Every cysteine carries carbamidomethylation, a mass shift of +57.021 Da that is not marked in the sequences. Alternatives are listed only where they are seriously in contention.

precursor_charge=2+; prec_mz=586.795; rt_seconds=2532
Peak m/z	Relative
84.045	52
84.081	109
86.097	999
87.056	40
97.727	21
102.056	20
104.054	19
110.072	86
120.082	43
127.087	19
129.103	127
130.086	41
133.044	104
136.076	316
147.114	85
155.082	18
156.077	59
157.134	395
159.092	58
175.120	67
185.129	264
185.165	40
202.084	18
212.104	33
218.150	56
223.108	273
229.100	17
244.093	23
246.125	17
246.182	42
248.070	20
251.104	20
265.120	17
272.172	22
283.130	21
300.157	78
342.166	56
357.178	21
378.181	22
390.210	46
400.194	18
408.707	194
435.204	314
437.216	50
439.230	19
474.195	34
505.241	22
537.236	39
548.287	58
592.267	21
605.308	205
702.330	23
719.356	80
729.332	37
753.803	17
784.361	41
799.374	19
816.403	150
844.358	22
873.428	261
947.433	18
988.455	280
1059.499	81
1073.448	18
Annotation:
y1 +K	147.114
y2 +A	218.150
y3 +C	378.181
y4 +G	435.204
y5 +I	548.287
y6 +G	605.308
y7 +N	719.356
y8 +P	816.403
y8 2+	408.707
y9 +G	873.428
y9 2+	437.216
y10 +D	988.455
y11 +A	1059.499
b2 +LA	185.129
b3 +D	300.157
b4 +G	357.178
y1-H2O	129.103
y1-NH3	130.086
y7-NH3	702.330
y8-NH3	799.374
y8-NH3 2+	400.194
a2	157.134
internal GP-CO	127.087
internal GP	155.082
internal PN	212.104
internal ADG	244.093
internal PNGIG	439.230
Imm-K-NH3	84.081
Imm-L/I	86.097
Imm-N	87.056
Imm-C(cam)	133.044
Leading candidate: LADGPNGIGCAK
How sure: very high, 99%
Runners-up: none found
Modifications: only the fixed ones
Elemental formula: C48H81N15O17S
Calculated mass: 1171.5656 Da
Share of listed intensity explained: 72%
Cleavages seen: 11 of 11
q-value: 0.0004
From protein: ShKT domain-containing protein (NEMVEDRAFT_v1g240969, A7RVH8)
Location: 85-96
Species: Nematostella vectensis
Precursor neutral mass: 1171.575 Da
Residues whose order the peaks leave open: none

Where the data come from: Material from Nematostella vectensis was analysed. Enzyme: trypsin. Tandem mass spectra were obtained on Q Exactive by means of HCD fragmentation.